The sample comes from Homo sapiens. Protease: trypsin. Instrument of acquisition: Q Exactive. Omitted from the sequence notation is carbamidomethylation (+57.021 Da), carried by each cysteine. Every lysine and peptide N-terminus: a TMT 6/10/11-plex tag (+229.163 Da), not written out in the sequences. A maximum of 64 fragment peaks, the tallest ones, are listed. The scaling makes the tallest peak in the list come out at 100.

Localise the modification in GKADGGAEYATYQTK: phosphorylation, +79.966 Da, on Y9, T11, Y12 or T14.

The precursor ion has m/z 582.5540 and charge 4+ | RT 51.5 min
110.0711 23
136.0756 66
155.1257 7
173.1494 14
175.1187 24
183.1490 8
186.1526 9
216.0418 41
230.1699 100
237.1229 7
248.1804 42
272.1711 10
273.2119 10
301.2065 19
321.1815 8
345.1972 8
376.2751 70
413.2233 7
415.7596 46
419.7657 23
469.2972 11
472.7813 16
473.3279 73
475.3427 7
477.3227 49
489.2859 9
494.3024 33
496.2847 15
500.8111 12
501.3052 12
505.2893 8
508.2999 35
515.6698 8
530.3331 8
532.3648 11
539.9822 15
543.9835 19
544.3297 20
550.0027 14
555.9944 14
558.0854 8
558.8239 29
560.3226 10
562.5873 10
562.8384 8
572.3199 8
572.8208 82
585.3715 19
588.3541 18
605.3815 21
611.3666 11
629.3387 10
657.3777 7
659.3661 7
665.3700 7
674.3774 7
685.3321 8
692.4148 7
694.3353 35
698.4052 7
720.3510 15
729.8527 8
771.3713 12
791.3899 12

It is on Y9, making the peptide GKADGGAEY[+79.9663]ATYQTK. The signal assigned to b9 2+ at 694.3353 and b10 2+ at 729.8527 is compatible with Y9 and not with T11. Evidence: b9 2+ at 694.3353 and b10 2+ at 729.8527. Fits Y9. Does not fit Y12. When tested against y2 at 477.3227, y3 at 605.3815 and b9 2+ at 694.3353, the placement at Y9 holds and the placement at T14 does not.

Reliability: 90%
Competing matches: GKADGGAEYATY[+79.9663]QTK - 5%
Matched peaks (first sequence): 136.0756 is imm. Y, 216.0418 is imm. Y(ph), 230.1699 is whole tag, 376.2751 is y1, 415.7596 is b4 2+, 472.7813 is b6 2+, 477.3227 is y2, 508.2999 is b7 2+, 544.3297 is internal KAD, 572.8208 is b8 2+, 588.3541 is y3-NH3, 605.3815 is y3, 685.3321 is b9-H2O 2+, 694.3353 is b9 2+, 729.8527 is b10 2+, 771.3713 is b11-H2O 2+